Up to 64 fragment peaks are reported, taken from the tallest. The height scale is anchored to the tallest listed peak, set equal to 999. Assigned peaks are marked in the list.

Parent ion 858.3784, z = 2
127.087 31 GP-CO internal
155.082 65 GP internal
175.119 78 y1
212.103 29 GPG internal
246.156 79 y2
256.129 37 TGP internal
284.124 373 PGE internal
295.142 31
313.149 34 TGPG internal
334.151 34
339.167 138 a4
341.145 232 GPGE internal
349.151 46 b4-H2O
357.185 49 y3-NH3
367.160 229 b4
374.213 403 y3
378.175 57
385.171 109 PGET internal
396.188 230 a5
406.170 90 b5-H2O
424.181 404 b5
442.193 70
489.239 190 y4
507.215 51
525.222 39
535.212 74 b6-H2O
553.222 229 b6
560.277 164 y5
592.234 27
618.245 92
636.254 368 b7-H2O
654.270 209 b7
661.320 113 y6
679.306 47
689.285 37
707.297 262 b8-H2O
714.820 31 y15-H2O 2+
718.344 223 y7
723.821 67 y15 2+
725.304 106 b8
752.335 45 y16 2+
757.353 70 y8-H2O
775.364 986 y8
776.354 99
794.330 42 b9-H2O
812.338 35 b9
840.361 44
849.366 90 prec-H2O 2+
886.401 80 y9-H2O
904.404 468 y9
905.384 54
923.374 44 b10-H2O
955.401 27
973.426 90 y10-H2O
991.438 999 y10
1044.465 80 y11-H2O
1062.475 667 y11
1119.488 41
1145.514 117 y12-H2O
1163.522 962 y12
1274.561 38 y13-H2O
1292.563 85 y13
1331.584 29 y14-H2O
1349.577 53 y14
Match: [-17.0265]-QTGPGETASEGGTADQAR - firm
Modified residues: cyclisation to pyroglutamate on the N-terminus
Precursor error: +1.6 ppm
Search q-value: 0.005
Source protein: Cystin 1 (Cys1, A0A0R4J216)
Measured neutral mass: 1714.742 Da
Order not shown by the fragments: Q1-T2

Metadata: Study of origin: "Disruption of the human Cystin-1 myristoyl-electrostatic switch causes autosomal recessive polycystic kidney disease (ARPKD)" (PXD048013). Sampled organism(s): Mus musculus. The study examines how a myristoyl-electrostatic switch regulates trafficking of cystin, the protein mutated in a form of autosomal recessive polycystic kidney disease. Tandem affinity purification of tagged bait proteins from stable mouse cell lines, followed by mass spectrometry, was used to find cystin-interacting partners, with negative-control pull-downs for comparison. The sample: material: tandem affinity purification eluate from stable cell line lysate. Digestion: trypsin. Run on TripleTOF 5600.